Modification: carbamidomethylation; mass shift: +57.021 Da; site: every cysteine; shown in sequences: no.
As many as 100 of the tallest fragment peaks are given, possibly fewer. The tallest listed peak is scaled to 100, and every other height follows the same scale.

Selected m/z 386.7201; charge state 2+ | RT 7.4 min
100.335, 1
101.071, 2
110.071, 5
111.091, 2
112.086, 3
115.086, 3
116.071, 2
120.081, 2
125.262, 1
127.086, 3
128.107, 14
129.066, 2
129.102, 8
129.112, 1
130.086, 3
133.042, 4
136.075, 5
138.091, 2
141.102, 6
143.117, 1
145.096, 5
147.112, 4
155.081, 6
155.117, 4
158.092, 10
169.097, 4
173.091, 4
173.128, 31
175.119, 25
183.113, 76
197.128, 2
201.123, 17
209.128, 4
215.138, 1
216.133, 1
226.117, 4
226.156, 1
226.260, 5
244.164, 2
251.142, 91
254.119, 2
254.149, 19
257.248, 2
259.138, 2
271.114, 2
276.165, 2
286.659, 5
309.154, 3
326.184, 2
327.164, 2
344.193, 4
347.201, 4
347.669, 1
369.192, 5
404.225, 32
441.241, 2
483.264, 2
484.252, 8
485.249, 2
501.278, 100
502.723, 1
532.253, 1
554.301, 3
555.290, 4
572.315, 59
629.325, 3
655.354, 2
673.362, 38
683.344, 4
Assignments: 175.119 -> y1 +R; 276.165 -> y2 +T; 347.201 -> y3 +A; 404.225 -> y4 +G; 501.278 -> y5 +P; 251.142 -> y5++; 572.315 -> y6 +A; 286.659 -> y6++; 673.362 -> y7 +T; 201.123 -> b2 +VT; 158.092 -> y1-NH3; 259.138 -> y2-NH3; 483.264 -> y5-H2O; 484.252 -> y5-NH3; 554.301 -> y6-H2O; 555.290 -> y6-NH3; 655.354 -> y7-H2O; 183.113 -> b2-H2O; 254.149 -> b3-H2O; 173.128 -> a2; 244.164 -> a3; 101.071 -> int(GA-CO); 127.086 -> int(PG-CO); 129.066 -> int(GA); 141.102 -> int(AP-CO); 145.096 -> int(TA-CO); 155.081 -> int(PG); 169.097 -> int(AP); 173.091 -> int(TA); 226.117 -> int(APG); 327.164 -> int(TAPG); 112.086 -> imm R-NH3; 129.112 -> imm R
First choice: VTAPGATR [0.99]
Mods: none
Calculated mass: 771.4239 Da
Share of listed intensity explained: 84%
Bond coverage: 7 of 7
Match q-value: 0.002
Order taken from the database: none

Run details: The peptides result from digestion with trypsin. Instrument | Orbitrap Exploris 480.